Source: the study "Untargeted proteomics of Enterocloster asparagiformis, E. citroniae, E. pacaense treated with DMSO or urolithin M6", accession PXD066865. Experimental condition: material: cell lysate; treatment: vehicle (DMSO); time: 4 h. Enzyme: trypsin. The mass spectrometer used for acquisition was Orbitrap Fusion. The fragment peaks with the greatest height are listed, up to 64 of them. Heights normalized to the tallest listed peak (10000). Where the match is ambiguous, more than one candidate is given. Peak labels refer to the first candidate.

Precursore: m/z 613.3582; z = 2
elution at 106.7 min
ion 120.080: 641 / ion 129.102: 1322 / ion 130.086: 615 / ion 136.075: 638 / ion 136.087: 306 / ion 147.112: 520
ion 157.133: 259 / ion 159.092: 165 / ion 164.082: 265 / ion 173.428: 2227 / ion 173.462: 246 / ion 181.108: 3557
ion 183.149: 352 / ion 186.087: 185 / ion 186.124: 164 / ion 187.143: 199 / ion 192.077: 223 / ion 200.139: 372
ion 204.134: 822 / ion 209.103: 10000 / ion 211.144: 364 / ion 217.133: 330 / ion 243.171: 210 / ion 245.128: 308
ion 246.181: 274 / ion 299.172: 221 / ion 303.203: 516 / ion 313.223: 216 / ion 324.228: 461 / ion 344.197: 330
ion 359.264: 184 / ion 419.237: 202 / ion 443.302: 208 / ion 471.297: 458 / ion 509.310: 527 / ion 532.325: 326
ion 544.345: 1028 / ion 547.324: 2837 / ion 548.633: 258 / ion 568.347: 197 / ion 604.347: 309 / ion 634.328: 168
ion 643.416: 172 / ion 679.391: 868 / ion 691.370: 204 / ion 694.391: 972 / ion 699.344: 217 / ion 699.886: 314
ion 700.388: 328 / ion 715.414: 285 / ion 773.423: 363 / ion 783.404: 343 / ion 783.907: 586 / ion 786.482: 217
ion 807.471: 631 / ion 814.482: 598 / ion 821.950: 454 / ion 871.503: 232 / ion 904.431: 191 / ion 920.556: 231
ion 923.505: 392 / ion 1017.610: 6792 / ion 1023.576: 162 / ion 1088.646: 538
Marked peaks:
- imm F, 120.080
- y1-H2O, 129.102
- y1-NH3, 130.086
- y1, 147.112
- a2, 181.108
- PI-CO internal, 183.149
- y2-H2O, 186.124
- y2, 204.134
- b2, 209.103
- PI internal, 211.144
- FP-CO internal, 217.133
- FP internal, 245.128
- y3, 303.203
- PIL internal, 324.228
- PFV internal, 344.197
- b4, 419.237
- PILF internal, 471.297
- y9²⁺, 509.310
- b5, 532.325
- y5, 547.324
- PILFP internal, 568.347
- precursor-H2O²⁺, 604.347
- b6, 679.391
- y6, 694.391
- PILFPF internal, 715.414
- y7, 807.471
- y8, 920.556
- b8, 923.505
- y9, 1017.610
- y10, 1088.646
Peptide matches:
- HAPILFPFVGK 99%
Modified residues: none; Elemental formula: C62H92N14O12; Monoisotopic mass: 1224.7019 Da; Precursor error: -0.1 ppm; Matched intensity: 75%; Cleavages seen: 9 of 10; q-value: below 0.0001; Protein's organism: [Clostridium] asparagiforme; Stretches of unproven order: P7-F8
Probable co-eluting peptide: AKIYESDPFARLDQDGVGQLVK (4+, m/z 613.07): b2 200.139, y2 246.181, b3 313.223, y3 359.264, y5 544.345, y6 643.416